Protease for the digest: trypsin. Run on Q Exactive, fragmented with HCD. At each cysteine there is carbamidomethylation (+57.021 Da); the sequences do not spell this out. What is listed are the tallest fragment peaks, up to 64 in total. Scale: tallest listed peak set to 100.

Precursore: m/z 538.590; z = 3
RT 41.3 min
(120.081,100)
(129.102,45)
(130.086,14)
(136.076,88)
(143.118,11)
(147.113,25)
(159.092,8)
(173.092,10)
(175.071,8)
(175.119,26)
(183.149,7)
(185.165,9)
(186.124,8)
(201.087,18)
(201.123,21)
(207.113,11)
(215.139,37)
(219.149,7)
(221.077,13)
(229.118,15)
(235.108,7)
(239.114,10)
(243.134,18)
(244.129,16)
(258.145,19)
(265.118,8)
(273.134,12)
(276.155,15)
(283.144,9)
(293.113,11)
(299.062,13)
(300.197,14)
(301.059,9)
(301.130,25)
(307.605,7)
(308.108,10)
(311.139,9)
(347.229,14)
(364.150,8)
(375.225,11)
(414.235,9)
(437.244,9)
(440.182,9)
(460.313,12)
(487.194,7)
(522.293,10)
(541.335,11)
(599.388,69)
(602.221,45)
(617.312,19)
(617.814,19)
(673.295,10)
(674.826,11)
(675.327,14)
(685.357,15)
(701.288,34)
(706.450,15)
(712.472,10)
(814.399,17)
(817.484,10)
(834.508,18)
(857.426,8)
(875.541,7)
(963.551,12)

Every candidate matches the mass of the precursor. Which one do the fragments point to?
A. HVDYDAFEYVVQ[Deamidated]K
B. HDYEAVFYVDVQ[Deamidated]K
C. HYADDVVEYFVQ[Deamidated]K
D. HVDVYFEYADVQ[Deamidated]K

C = HYADDVVEYFVQ[Deamidated]K.

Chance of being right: 0.99
Peak annotations:
m/z 147.113: y(1)
m/z 276.155: y(2)
m/z 375.225: y(3)
m/z 522.293: y(4)
m/z 685.357: y(5)
m/z 814.399: y(6)
m/z 301.130: b(2)
m/z 487.194: b(4)
m/z 602.221: b(5)
m/z 701.288: b(6)
m/z 129.102: y(1)-H2O
m/z 130.086: y(1)-NH3
m/z 258.145: y(2)-H2O
m/z 273.134: a(2)
m/z 673.295: a(6)
m/z 440.182: internal EYF
m/z 120.081: Imm-F
m/z 136.076: Imm-Y